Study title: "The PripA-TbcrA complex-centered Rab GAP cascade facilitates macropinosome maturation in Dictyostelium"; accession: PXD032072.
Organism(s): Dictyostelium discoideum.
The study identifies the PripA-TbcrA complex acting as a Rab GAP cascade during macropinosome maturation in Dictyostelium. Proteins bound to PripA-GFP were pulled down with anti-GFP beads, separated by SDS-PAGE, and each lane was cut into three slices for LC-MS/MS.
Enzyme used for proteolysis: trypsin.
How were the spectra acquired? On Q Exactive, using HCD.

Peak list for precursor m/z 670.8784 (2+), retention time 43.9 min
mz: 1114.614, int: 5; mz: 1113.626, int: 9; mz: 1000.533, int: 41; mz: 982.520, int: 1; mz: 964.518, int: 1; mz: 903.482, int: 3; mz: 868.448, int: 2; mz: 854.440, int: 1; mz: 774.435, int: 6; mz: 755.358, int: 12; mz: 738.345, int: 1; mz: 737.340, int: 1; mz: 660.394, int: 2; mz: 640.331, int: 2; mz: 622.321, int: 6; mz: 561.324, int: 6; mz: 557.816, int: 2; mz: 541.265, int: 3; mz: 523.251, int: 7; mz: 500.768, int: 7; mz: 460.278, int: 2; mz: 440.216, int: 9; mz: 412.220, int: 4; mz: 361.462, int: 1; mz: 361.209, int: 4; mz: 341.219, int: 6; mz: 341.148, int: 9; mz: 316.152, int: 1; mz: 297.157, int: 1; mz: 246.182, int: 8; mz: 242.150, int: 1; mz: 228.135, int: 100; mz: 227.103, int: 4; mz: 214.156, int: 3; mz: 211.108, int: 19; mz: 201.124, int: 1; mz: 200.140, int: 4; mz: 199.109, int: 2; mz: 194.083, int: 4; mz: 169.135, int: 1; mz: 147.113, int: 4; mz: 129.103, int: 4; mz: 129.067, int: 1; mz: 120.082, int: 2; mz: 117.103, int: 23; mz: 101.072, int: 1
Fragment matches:
- y_1, 147.113
- y_2, 246.182
- y_3, 361.209
- y_4, 460.278
- y_5, 561.324
- y_6, 660.394
- y_7, 774.435
- y_8, 903.482
- y_9, 1000.533
- y_9²⁺, 500.768
- y_10, 1113.626
- b_2, 228.135
- b_3, 341.219
- y_1-H2O, 129.103
- y_9-H2O, 982.520
- b_2-NH3, 211.108
- a_2, 200.140
- int PE-CO, 199.109
- int VT, 201.124
- int QI-CO, 214.156
- int PE, 227.103
- int QI, 242.150
- int TVD, 316.152
- int PEN, 341.148
- int PENV, 440.216
- int PENVT, 541.265
- int PENVTV, 640.331
- imm. Q, 101.072
Assignment: VQIPENVTVDVK
Reliability: 99%
Calculated mass: 1339.7347 Da; Mass error: +5.6 ppm; Share of listed intensity explained: 77%; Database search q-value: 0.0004; Taxon: Dictyostelium discoideum; Neutral mass: 1339.742 Da